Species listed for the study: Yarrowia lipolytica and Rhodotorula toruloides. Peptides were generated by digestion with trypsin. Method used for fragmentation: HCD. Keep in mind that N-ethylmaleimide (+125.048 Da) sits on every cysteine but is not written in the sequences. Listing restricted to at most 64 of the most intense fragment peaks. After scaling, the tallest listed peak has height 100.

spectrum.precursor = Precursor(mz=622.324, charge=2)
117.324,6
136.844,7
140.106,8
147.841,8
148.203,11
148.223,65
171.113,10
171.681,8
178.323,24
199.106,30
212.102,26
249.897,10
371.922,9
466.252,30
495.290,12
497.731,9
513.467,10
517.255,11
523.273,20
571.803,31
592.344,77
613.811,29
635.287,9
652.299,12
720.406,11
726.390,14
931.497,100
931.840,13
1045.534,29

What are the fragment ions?
495.290: y5, 592.344: y6, 720.406: y7, 931.497: y9, 466.252: y9^2, 1045.534: y10, 523.273: y10^2, 571.803: y11^2, 199.106: b2, 652.299: b6, 635.287: b6-17, 171.113: a2, 613.811: precursor-17^2, 212.102: internal-PN

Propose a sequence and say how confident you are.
{"TPNPNQPPPGPK": 0.99}

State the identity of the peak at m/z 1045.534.
The ion observed at m/z 1045.534 is y10. It represents the last 10 residues (NPNQPPPGPK), charge 1+.

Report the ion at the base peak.
Ion y9 is the peak at m/z 931.497: the last 9 residues (PNQPPPGPK), charge 1+.

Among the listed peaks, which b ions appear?
b2 and b6.

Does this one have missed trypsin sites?
None.